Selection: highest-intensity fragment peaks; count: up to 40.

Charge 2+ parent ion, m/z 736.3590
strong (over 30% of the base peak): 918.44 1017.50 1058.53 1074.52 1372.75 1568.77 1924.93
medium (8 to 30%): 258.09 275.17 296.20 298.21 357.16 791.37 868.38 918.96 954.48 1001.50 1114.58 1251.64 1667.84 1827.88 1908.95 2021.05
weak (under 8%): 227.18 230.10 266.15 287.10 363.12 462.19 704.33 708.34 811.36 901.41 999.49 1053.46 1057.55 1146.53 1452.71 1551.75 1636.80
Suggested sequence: GYHGPEQSVEQLK
Probability: 70%
Not ruled out: none found
Observed mass: 1470.703 Da
Fragment annotation:
mz,ion
1057.55,y9
1114.58,y10 +G
1251.64,y11 +H

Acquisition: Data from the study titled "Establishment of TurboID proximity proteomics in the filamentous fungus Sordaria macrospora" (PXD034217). Sample: Sordaria macrospora. Sample conditions: material: mycelium; medium: Sordaria Westergaard's medium with 50 nM biotin and 40 mg/L arginine; time: 4 days growth; treatment: biotin boost 10 µM, 30 min; extract: biotin affinity purification (Strep-Tactin). The peptides result from digestion with trypsin. Spectra from Q Exactive HF. Note that fragments of known charge are reported as if singly charged.